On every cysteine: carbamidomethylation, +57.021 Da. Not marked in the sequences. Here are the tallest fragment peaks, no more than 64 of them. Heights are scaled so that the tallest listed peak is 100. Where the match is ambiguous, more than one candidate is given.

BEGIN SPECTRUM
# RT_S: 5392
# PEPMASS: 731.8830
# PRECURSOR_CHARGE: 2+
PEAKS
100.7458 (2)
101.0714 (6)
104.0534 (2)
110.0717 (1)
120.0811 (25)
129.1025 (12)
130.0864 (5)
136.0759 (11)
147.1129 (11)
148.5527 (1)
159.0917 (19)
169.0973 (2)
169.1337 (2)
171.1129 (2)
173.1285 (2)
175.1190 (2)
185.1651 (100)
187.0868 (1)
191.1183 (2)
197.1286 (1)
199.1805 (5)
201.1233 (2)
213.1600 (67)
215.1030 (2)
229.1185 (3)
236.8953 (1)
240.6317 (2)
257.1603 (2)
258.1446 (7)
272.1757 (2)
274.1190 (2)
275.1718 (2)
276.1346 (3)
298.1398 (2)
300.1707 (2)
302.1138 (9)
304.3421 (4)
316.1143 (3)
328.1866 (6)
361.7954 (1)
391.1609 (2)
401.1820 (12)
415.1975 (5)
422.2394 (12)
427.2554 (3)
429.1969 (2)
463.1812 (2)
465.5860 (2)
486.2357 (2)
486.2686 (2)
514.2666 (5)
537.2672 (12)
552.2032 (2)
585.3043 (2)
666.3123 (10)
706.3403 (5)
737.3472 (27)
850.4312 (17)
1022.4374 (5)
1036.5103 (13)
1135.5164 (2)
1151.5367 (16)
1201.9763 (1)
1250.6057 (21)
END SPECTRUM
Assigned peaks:
m/z 147.1129: y1
m/z 275.1718: y2
m/z 422.2394: y3
m/z 537.2672: y4
m/z 666.3123: y5
m/z 737.3472: y6
m/z 850.4312: y7
m/z 1036.5103: y8
m/z 1151.5367: y9
m/z 1250.6057: y10
m/z 213.1600: b2
m/z 427.2554: b4
m/z 129.1025: y1-H2O
m/z 130.0864: y1-NH3
m/z 257.1603: y2-H2O
m/z 258.1446: y2-NH3
m/z 185.1651: a2
m/z 215.1030: internal VD
m/z 272.1757: internal WL-CO
m/z 274.1190: internal DW-CO
m/z 276.1346: internal FQ
m/z 300.1707: internal WL
m/z 302.1138: internal DW
m/z 316.1143: internal AED
m/z 328.1866: internal IVD
m/z 391.1609: internal DFQ
m/z 401.1820: internal VDW
m/z 415.1975: internal DWL
m/z 429.1969: internal LAED
m/z 463.1812: internal AEDF
m/z 486.2357: internal DWLA
m/z 514.2666: internal IVDW
m/z 101.0714: immonium Q
m/z 120.0811: immonium F
m/z 159.0917: immonium W
Match: VIVDWLAEDFQK (confidence 0.99)
Modified residues: none
Elemental formula: C69H103N15O20
Explained intensity: 86%
Measured neutral mass: 1461.751 Da

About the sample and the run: Cleaved with trypsin. The mass spectrometer was Q Exactive.